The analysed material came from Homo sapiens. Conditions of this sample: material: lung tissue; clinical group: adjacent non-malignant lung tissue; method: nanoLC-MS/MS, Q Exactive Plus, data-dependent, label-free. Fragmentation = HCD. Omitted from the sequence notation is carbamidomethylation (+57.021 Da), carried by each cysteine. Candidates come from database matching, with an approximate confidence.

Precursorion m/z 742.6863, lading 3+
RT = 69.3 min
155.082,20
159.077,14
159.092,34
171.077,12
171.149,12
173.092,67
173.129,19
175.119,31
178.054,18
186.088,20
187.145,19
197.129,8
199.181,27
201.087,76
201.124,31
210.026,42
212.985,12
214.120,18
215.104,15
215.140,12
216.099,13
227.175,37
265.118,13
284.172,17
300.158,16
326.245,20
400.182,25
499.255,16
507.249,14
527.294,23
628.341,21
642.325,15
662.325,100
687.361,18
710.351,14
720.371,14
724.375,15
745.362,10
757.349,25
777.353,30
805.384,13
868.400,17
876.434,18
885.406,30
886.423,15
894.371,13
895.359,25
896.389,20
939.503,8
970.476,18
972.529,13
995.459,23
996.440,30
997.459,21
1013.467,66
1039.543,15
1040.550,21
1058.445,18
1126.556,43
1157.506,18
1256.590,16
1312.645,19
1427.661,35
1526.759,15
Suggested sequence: AEVNADVVDWIQQDDGSVHK via the M+1 peak (prob. 0.85)
Mods: none; Molecular formula: C95H145N27O35; Theoretical neutral mass: 2224.0396 Da; Share of listed intensity explained: 38%; Backbone bonds with an ion: 11 of 19; Measured neutral mass: 2225.037 Da (M+1 peak); Residues the ladder does not order: A1-E2, N4-V8, G16-V18, H19-K20
Interpreted peaks:
mz,ion
159.092,imm. W
173.092,a2
201.087,b2
284.172,y2
300.158,b3
400.182,int VNAD
527.294,y5
642.325,y6
757.349,y7
885.406,y8
896.389,b9-NH3
995.459,y9-H2O
996.440,y9-NH3
1013.467,y9
1126.556,y10
1312.645,y11
1427.661,y12